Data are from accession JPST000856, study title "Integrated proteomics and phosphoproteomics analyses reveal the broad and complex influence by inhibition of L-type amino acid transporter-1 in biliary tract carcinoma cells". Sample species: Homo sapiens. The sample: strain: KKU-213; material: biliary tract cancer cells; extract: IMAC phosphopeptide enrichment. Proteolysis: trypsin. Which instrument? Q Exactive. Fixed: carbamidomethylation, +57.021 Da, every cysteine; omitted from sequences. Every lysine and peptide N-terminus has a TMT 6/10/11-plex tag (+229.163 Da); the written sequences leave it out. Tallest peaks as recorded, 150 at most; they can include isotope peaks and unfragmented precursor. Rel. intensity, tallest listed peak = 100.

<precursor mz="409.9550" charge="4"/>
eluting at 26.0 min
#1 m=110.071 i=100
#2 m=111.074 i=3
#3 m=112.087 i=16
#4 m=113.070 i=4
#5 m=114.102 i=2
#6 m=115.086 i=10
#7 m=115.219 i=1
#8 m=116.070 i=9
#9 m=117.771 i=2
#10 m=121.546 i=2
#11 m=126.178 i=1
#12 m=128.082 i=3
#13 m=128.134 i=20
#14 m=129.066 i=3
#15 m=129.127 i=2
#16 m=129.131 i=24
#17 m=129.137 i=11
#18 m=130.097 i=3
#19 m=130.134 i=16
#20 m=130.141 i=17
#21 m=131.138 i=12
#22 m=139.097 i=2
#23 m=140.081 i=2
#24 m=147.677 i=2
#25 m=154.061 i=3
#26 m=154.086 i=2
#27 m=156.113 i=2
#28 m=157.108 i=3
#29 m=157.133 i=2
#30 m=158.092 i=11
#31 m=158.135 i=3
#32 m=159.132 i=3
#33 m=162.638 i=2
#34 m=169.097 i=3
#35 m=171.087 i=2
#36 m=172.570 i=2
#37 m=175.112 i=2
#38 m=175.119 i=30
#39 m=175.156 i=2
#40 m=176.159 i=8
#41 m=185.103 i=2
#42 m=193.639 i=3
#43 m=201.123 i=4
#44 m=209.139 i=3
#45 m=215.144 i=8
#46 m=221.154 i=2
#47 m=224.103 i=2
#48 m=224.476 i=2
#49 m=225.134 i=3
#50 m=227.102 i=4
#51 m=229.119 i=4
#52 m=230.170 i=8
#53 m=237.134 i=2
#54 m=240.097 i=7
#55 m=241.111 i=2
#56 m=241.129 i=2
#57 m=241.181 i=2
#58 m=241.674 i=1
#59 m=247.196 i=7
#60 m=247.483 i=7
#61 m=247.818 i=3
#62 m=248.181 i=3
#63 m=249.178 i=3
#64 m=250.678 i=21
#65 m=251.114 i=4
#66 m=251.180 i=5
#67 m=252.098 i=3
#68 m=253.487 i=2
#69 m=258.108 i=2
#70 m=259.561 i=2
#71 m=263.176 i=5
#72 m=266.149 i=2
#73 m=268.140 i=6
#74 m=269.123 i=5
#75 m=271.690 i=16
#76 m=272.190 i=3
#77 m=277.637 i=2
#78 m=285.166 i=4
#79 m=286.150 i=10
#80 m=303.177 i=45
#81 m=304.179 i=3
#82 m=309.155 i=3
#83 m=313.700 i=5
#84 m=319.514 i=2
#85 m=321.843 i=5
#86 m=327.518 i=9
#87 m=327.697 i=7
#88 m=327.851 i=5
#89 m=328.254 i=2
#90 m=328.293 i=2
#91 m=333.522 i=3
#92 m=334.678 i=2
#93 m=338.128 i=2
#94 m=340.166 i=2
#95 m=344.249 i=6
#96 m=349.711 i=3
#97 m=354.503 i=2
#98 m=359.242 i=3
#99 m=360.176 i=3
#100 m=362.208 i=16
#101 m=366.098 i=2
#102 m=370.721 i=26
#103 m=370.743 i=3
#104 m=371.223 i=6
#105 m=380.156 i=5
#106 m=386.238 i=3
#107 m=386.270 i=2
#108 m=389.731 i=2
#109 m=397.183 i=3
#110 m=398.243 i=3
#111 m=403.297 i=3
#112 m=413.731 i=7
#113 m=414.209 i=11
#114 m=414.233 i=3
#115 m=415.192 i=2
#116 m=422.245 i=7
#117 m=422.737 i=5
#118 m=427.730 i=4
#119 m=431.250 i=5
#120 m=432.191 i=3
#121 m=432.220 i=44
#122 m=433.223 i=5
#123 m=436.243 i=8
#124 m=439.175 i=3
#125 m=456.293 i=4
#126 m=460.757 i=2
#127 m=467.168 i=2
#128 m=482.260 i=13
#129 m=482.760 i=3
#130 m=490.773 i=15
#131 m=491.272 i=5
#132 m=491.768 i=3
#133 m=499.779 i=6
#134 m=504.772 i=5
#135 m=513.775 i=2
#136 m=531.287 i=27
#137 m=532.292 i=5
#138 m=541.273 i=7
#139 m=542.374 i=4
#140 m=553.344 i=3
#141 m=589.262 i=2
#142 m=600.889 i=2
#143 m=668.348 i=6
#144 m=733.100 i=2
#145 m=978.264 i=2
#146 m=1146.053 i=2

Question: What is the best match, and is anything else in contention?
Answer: RRES[Phospho]MHVEQR
Conf.: almost certain, 99%

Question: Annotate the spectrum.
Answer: 110.07 -> imm H; 303.18 -> y2; 432.22 -> y3; 175.12 -> y1; 531.29 -> y4; 370.72 -> b4-H3PO4^2; 129.13 -> tag reporter; 128.13 -> tag reporter; 130.14 -> tag reporter; 130.13 -> tag reporter; 271.69 -> b2^2; 112.09 -> imm R-NH3; 131.14 -> tag reporter; 414.21 -> y3-H2O; 158.09 -> y1-NH3; 129.14 -> tag reporter; 286.15 -> y2-NH3; 436.24 -> b5-H3PO4^2; 230.17 -> cleaved tag; 327.70 -> b3-NH3^2; 240.10 -> internal EQ-H2O; 668.35 -> y5; 371.22 -> b4-H3PO4^2+i; 263.18 -> b2-NH3^2; 504.77 -> b6-H3PO4^2; 532.29 -> y4+i; 433.22 -> y3+i; 285.17 -> y2-H2O; 201.12 -> internal VE-CO; 542.37 -> b2; 229.12 -> internal VE; 111.07 -> imm H+i; 209.14 -> internal HV-CO; 272.19 -> b2^2+i; 157.11 -> y1-H2O; 193.64 -> b1^2; 304.18 -> y2+i; 334.68 -> y5^2; 415.19 -> y3-NH3; 224.48 -> b3^3; 386.27 -> b1; 266.15 -> y4^2; 237.13 -> internal HV; 129.13 -> tag reporter; 258.11 -> internal EQ

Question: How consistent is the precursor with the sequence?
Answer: Theory gives m/z 409.9540; the error is then +2.5 ppm.

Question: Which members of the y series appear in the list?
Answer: y1, y2, y3, y4 and y5.

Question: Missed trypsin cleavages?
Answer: Yes, 2; the enzyme did not cut after R1 and R2.